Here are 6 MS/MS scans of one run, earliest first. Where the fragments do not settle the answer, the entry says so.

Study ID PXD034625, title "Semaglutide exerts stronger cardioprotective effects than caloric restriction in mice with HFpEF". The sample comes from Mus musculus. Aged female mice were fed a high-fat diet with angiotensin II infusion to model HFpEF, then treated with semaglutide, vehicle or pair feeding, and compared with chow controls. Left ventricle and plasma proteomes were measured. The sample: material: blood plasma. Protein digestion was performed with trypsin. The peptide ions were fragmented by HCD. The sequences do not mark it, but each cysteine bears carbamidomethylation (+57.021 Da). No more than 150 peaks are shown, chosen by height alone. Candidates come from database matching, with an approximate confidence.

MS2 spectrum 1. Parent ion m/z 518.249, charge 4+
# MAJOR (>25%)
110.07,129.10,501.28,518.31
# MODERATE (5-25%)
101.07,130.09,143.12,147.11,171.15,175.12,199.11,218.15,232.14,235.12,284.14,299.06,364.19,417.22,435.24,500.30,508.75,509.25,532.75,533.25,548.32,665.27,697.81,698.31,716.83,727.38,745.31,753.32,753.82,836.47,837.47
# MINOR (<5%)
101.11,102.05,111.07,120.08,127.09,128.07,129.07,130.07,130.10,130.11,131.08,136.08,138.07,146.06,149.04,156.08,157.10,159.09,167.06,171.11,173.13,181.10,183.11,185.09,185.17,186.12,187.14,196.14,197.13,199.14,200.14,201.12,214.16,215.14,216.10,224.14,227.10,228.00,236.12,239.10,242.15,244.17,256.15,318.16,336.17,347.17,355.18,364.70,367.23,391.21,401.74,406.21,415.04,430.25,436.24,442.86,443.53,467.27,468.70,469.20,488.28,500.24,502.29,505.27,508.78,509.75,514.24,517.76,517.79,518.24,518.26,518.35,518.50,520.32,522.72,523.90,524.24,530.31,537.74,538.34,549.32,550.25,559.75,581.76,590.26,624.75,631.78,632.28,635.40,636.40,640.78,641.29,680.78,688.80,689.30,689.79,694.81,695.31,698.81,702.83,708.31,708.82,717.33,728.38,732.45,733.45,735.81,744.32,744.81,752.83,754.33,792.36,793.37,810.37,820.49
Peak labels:
ion	m/z
y1 +K	147.11
y2 +A	218.15
y4 +PW	501.28
y6 +PE	727.38
y6++	364.19
y10++	590.26
y11++ +T	640.78
y12++ +N	697.81
b2 +HP	235.12
b3 +T	336.17
b4 +V	435.24
b5 +L	548.32
b9++	522.72
b14+++	523.90
y1-H2O	129.10
y1-NH3	130.09
y2-H2O	200.14
y2-NH3	201.12
y11-H2O++	631.78
y12-H2O++	688.80
y12-NH3++	689.30
y13-H2O++	752.83
y13-NH3++	753.32
b3-H2O	318.16
b4-H2O	417.22
b5-H2O	530.31
a5	520.32
int PWA	355.18
imm(Q)	101.07
imm(K)	101.11
imm(E)	102.05
imm(H)	110.07
imm(W)	159.09
imm(H) iso1	111.07
b2 iso1	236.12
y6++ iso1	364.70
b4 iso1	436.24
y4 iso1	502.29
b14+++ iso1	524.24
b5 iso1	549.32
y11++ iso1	641.29
y12-NH3++ iso1	689.79
y12++ iso1	698.31
y12++ iso2	698.81
y6 iso1	728.38
y13-NH3++ iso1	753.82
y13-NH3++ iso2	754.33
Peptide call: HPTVLQNTDGKNPEPWAK plus a calcium ion in place of two protons (+37.947 Da), site not determined
Estimated probability: 90%
Protein match: Inhibitor of carbonic anhydrase (Inhca, Q9DBD0)

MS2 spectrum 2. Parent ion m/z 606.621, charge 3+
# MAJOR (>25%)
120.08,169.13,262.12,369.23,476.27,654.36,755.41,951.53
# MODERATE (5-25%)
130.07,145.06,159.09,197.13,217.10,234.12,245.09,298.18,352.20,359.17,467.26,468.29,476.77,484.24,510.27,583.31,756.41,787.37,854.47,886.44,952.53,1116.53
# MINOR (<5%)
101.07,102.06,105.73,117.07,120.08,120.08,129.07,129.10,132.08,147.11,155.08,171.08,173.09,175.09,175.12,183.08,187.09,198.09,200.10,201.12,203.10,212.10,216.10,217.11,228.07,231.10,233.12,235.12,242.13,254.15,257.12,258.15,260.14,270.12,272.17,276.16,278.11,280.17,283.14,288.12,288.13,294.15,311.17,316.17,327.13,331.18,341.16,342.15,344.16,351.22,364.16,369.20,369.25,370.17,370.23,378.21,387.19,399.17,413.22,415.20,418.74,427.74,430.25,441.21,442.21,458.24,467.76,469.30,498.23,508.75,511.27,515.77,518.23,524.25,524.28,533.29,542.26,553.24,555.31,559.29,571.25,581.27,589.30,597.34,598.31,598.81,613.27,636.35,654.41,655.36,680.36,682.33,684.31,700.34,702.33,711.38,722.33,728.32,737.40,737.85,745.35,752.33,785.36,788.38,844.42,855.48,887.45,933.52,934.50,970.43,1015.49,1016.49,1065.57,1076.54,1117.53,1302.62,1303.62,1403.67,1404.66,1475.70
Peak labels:
ion	m/z
y1 +K	147.11
y2 +E	276.16
y3 +H	413.22
y4 +P	510.27
y5 +W(+3.99)	700.34
y6 +S	787.37
y7 +V	886.44
y8 +E	1015.49
y9 +T	1116.53
y10 +W	1302.62
y11 +T	1403.67
y12++ +A	737.85
b2 +SG	145.06
b3 +A	216.10
b4 +Q	344.16
b5 +A	415.20
y1-H2O	129.10
y2-H2O	258.15
y5-H2O	682.33
b3-H2O	198.09
b4-NH3	327.13
b6-H2O	498.23
b7-H2O	684.31
b8-H2O	785.36
a2	117.07
imm(Q)	101.07
imm(E)	102.06
imm(W)	159.09
y4 iso1	511.27
y6 iso1	788.38
y7 iso1	887.45
y8 iso1	1016.49
y9 iso1	1117.53
y10 iso1	1303.62
y11 iso1	1404.66
Peptide call: SGAQATWTEVSW(+3.99)PHEK
Estimated probability: 40%

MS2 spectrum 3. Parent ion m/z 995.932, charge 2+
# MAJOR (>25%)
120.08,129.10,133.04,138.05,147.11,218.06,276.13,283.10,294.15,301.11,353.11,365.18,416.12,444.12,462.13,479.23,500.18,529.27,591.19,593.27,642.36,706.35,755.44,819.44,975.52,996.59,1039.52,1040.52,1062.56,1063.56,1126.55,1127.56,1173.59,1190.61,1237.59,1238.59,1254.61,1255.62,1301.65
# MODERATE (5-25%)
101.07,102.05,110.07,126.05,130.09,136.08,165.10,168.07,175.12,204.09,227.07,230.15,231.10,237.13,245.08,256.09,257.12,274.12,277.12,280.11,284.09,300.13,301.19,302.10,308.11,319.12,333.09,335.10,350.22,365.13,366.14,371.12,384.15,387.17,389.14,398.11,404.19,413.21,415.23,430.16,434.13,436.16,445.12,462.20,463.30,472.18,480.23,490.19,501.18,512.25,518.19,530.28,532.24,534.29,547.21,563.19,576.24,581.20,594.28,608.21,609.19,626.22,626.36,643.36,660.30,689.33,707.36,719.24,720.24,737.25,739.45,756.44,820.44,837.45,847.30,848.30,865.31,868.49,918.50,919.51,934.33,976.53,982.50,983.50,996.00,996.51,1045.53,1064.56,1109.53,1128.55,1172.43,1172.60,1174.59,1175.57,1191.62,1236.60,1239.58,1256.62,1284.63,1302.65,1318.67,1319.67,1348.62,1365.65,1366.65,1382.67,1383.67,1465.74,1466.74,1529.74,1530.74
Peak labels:
ion	m/z
y1 +K	147.11
y2 +M(+15.99)	294.15
y3 +A	365.18
y4 +N	479.23
y5 +N	593.27
y6 +L	706.35
y7 +L	819.44
y8 +Y	982.50
y9 +G	1039.52
y10 +S	1126.55
y11 +Q	1254.61
y12 +Q	1382.67
y13 +F	1529.74
b2 +EN(+0.98)	245.08
b3 +G	302.10
b4 +C	462.13
b5 +F	609.19
b6 +Q	737.25
b7 +Q	865.31
b10 +SGY	1172.43
y1-H2O	129.10
y1-NH3	130.09
y2-CH4SO	230.15
y2-NH3	277.12
y3-CH4SO	301.19
y4-CH4SO	415.23
y4-NH3	462.20
y5-CH4SO	529.27
y5-NH3	576.24
y6-CH4SO	642.36
y6-NH3	689.33
y7-CH4SO	755.44
y8-CH4SO	918.50
y9-CH4SO	975.52
y10-CH4SO	1062.56
y10-NH3	1109.53
y11-CH4SO	1190.61
y11-H2O	1236.60
y11-NH3	1237.59
y12-CH4SO	1318.67
y12-NH3	1365.65
y13-CH4SO	1465.74
b2-H2O	227.07
b3-H2O	284.09
b4-H2O	444.12
b5-H2O	591.19
b6-H2O	719.24
b7-H2O	847.30
b8-H2O	934.33
a1	102.05
a4	434.13
a5	581.20
int GC	218.06
int QQ	257.12
int FQ	276.13
int CF-CO	280.11
int NNA	300.13
int CF	308.11
int N(+0.98)GC	333.09
int GCF	365.13
int FQQ	404.19
int LNNA	413.21
int CFQ	436.16
imm(Q)	101.07
imm(F)	120.08
imm(C(cam))	133.04
imm(Y)	136.08
b4-H2O iso1	445.12
y4 iso1	480.23
y5-CH4SO iso1	530.28
y5 iso1	594.28
y6-CH4SO iso1	643.36
y6 iso1	707.36
b6-H2O iso1	720.24
y7-CH4SO iso1	756.44
y7 iso1	820.44
y8-CH4SO iso1	919.51
y9-CH4SO iso1	976.53
y8 iso1	983.50
y9 iso1	1040.52
y10-CH4SO iso1	1063.56
y10-CH4SO iso2	1064.56
y10 iso1	1127.56
y10 iso2	1128.55
y11-CH4SO iso1	1191.62
y11-NH3 iso1	1238.59
y11-NH3 iso2	1239.58
y11 iso1	1255.62
y11 iso2	1256.62
y12-CH4SO iso1	1319.67
y12-NH3 iso1	1366.65
y12 iso1	1383.67
y13-CH4SO iso1	1466.74
y13 iso1	1530.74
Peptide call: EN(+0.98)GCFQQSGYLLNNAM(+15.99)K
Estimated probability: 98%
Modified residues: deamidation on N2 and oxidation on M16
Share of listed intensity explained: 72%
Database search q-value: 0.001
Protein match: Pregnancy zone protein (Pzp, Q61838)

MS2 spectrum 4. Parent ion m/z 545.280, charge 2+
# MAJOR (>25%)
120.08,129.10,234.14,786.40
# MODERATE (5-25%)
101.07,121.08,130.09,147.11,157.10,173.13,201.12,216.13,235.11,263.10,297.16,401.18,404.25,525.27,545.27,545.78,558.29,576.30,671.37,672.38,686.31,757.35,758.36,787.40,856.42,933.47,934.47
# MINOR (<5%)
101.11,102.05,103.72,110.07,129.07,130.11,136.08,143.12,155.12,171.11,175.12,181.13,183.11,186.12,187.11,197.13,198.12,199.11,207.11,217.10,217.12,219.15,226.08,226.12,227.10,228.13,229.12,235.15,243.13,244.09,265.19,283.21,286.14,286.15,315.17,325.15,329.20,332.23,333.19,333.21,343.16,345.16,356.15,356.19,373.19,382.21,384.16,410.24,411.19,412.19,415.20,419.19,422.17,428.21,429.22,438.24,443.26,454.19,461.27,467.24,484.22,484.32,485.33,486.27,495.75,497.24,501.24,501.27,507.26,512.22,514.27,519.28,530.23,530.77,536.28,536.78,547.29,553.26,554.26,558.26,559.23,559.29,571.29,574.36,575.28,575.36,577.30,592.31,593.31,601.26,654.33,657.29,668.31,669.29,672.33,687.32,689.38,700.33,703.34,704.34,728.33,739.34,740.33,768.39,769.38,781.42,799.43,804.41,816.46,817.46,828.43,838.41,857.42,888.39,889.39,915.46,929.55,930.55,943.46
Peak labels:
ion	m/z
y1 +K	147.11
y2 +S	234.14
y3 +V	333.21
y4 +A	404.25
y5 +D	519.28
y6 +G	576.30
y7 +L	689.38
y8 +D(-18.01)	786.40
y9 +F	933.47
y9++	467.24
b2 +GV	157.10
b4 +FD(-18.01)	401.18
b5 +L	514.27
b6 +G	571.29
b7 +D	686.31
b8 +A	757.35
b9 +V	856.42
b10 +S	943.46
y1-NH3	130.09
y2-H2O	216.13
y2-NH3	217.12
y5-H2O	501.27
y6-H2O	558.29
y7-H2O	671.37
y8-H2O	768.39
y8-NH3	769.38
y9-H2O	915.46
b3-H2O	286.15
b7-H2O	668.31
b8-H2O	739.34
b9-H2O	838.41
a2	129.10
a4	373.19
a5	486.27
a9	828.43
precursor-H2O++	536.28
int LG-CO	143.12
int LG	171.11
int VS	187.11
int GDA	244.09
int LGD	286.14
int GDAV	343.16
int FD(-18.01)LG	415.20
imm(K)	101.11
imm(F)	120.08
imm(F) iso1	121.08
a2 iso1	130.11
y2 iso1	235.15
precursor-H2O++ iso1	536.78
y6-H2O iso1	559.29
y6 iso1	577.30
y7-H2O iso1	672.38
b7 iso1	687.32
b8 iso1	758.36
y8 iso1	787.40
b9 iso1	857.42
y9 iso1	934.47
Peptide call: GVFD(-18.01)LGDAVSK
Estimated probability: 45%
Not ruled out: GVFDLGD(-18.01)AVSK 40%
The fragments leave the site open.
Protein match: Complement C4-B (C4b, P01029)

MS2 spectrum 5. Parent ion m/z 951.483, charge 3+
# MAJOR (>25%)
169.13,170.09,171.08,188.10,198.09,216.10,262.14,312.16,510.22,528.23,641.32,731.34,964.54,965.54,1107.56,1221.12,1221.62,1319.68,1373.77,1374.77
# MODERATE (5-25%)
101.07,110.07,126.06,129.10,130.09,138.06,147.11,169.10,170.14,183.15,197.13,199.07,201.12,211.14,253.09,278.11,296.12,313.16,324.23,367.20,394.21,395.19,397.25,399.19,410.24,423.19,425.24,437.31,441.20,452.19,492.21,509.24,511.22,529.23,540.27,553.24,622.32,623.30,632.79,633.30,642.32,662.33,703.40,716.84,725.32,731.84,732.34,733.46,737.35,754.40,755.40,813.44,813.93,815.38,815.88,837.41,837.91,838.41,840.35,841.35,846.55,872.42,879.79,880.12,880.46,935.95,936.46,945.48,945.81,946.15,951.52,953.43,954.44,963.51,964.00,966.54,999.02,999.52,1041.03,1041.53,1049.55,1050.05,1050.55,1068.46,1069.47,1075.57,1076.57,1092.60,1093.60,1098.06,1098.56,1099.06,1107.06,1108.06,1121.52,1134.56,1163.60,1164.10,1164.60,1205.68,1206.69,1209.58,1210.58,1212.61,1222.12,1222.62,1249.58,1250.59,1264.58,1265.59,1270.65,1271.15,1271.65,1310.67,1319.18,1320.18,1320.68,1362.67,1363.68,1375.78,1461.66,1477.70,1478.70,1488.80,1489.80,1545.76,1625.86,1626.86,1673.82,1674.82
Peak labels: no assignments
Peptide call: unknown

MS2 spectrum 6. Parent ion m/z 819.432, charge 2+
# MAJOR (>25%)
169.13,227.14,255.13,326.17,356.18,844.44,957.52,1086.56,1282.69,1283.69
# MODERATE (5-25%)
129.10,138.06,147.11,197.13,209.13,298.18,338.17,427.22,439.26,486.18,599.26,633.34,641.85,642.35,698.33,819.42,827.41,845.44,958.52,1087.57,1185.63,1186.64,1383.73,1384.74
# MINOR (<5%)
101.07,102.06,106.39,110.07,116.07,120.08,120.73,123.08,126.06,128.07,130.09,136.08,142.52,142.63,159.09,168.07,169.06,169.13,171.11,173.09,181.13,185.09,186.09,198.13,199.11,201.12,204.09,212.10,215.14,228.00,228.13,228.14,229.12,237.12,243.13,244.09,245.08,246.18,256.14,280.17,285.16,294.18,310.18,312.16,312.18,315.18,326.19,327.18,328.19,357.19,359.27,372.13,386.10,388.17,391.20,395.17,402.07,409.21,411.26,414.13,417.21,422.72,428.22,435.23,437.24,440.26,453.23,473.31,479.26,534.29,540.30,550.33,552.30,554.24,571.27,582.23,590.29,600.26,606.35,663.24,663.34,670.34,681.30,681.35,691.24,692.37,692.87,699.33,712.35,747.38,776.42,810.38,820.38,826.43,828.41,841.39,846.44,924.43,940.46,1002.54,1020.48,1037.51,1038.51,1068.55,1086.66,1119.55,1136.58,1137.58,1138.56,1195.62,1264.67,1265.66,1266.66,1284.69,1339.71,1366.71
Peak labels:
ion	m/z
y1 +K	147.11
y2 +V	246.18
y3 +L	359.27
y4 +N	473.31
y5 +C	633.34
y6 +N	747.38
y7 +P	844.44
y7++	422.72
y8 +L	957.52
y8++	479.26
y9 +E	1086.56
y10 +V	1185.63
y11 +P	1282.69
y11++	641.85
y12 +T	1383.73
y12++	692.37
b2 +(+26.02)-EV	255.13
b3 +T	356.18
b4 +P	453.23
b5 +V	552.30
b6 +E	681.35
y1-H2O	129.10
y1-NH3	130.09
y7-NH3	827.41
y9-H2O	1068.55
y11-H2O	1264.67
y11-NH3	1265.66
y12-NH3	1366.71
b2-H2O	237.12
b3-H2O	338.17
b4-H2O	435.23
b5-H2O	534.29
b6-H2O	663.34
b7-H2O	776.42
a1	128.07
a2	227.14
a3	328.19
int PV-CO	169.13
int TP-CO	171.11
int PV	197.13
int TP	199.11
int VT	201.12
int PN	212.10
int EL-CO	215.14
int NL	228.13
int VE	229.12
int EL	243.13
int VTP-H2O	280.17
int VTP	298.18
int PVE	326.17
int PNC	372.13
int CNL	388.17
int TPVE	427.22
int PVEL	439.26
int PNCN	486.18
int PNCNL	599.26
int PNCNLV	698.33
imm(E)	102.06
int PV iso1	198.13
a2 iso1	228.14
b2 iso1	256.14
int PVE iso1	327.18
b3 iso1	357.19
int TPVE iso1	428.22
int PVEL iso1	440.26
int PNCNL iso1	600.26
y11++ iso1	642.35
y12++ iso1	692.87
int PNCNLV iso1	699.33
y7-NH3 iso1	828.41
y7 iso1	845.44
y7 iso2	846.44
y8 iso1	958.52
y9 iso1	1087.57
y10 iso1	1186.64
y11-NH3 iso1	1266.66
y11 iso1	1283.69
y11 iso2	1284.69
y12 iso1	1384.74
Peptide call: (+26.02)-EVTPVELPNCNLVK
Estimated probability: 80%